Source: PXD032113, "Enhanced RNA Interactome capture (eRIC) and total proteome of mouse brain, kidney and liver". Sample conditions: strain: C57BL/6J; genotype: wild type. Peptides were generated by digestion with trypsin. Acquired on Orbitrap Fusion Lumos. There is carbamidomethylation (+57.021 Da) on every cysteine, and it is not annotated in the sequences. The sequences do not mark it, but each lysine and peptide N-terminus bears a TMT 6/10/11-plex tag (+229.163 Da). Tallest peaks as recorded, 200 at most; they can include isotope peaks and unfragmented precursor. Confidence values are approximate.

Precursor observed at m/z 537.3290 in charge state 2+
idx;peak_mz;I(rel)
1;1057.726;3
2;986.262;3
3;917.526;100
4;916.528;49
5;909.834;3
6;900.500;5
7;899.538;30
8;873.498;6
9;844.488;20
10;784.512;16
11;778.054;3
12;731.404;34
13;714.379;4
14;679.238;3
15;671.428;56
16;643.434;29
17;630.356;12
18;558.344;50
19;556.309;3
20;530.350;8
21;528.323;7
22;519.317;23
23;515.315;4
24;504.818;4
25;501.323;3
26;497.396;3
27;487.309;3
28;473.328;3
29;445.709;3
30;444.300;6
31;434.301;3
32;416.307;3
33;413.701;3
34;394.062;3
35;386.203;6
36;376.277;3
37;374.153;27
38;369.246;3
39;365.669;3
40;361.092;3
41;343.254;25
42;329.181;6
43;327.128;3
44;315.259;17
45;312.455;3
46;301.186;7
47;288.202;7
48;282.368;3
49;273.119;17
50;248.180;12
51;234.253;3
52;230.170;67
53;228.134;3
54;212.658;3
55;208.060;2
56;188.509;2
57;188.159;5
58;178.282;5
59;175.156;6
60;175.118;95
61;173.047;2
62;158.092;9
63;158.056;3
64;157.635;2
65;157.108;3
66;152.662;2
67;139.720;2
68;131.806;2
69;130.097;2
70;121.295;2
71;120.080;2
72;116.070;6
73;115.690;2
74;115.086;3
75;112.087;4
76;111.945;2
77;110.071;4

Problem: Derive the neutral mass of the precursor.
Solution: Using (m/z − 1.00728) × 2, the mass is 1072.643 Da.

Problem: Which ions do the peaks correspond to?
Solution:
- 175.12: y1
- 630.36: y6
- 731.40: y7
- 343.25: b1
- 444.30: b2
- 501.32: b3
- 558.34: b4
- 671.43: b5
- 784.51: b6
- 899.54: b7
- 157.11: y1-H2O
- 158.09: y1-NH3
- 273.12: y2-NH3
- 386.20: y3-NH3
- 556.31: y5-NH3
- 714.38: y7-NH3
- 315.26: a1
- 416.31: a2
- 473.33: a3
- 530.35: a4
- 643.43: a5
- 528.32: precursor-H2O(2+)
- 228.13: internal GGL
- 329.18: internal TGGL
- 112.09: imm R-NH3
- 230.17: whole tag

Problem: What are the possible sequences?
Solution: LTGGLLDR, 99%